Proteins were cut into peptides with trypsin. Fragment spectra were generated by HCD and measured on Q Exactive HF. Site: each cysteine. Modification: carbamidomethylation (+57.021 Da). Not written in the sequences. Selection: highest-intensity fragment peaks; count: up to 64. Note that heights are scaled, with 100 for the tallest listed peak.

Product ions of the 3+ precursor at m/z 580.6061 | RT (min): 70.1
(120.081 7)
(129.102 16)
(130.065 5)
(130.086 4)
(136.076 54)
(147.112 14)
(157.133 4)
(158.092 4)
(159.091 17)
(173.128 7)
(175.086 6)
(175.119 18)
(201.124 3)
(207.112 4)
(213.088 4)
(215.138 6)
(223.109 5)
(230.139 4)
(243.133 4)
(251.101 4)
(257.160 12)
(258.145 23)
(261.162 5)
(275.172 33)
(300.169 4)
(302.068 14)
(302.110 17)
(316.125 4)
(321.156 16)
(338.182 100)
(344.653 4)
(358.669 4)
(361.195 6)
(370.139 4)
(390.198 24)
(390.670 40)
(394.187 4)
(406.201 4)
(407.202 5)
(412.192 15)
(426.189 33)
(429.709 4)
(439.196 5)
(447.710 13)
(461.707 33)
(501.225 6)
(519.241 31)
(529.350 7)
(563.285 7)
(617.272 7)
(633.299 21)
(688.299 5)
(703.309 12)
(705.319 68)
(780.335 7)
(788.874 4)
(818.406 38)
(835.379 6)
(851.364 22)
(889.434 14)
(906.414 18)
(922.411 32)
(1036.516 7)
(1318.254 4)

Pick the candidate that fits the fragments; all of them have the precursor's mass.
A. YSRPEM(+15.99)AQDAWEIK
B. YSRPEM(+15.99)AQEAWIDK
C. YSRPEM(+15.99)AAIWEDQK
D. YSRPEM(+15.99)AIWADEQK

The answer is C, YSRPEM(+15.99)AAIWEDQK. Series b and y, matched ions: 10 for A, 10 for B, 17 for C and 12 for D.

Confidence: almost certain, 99%
Ion assignments:
| m/z | ion |
|---|---|
| 129.10 | y1-H2O+ |
| 130.09 | y1-NH3+ |
| 136.08 | imm Y |
| 147.11 | y1+ |
| 159.09 | imm W |
| 223.11 | a2+ |
| 251.10 | b2+ |
| 257.16 | y2-H2O+ |
| 258.15 | y2-NH3+ |
| 275.17 | y2+ |
| 300.17 | internal IW |
| 344.65 | y5-NH3++ |
| 390.20 | y3+ |
| 390.67 | b6++ |
| 407.20 | b3+ |
| 426.19 | b7++ |
| 461.71 | b8++ |
| 501.23 | y4-H2O+ |
| 519.24 | y4+ |
| 633.30 | b5+ |
| 688.30 | y5-NH3+ |
| 705.32 | y5+ |
| 780.34 | b6+ |
| 788.87 | y13++ |
| 818.41 | y6+ |
| 851.36 | b7+ |
| 889.43 | y7+ |
| 922.41 | b8+ |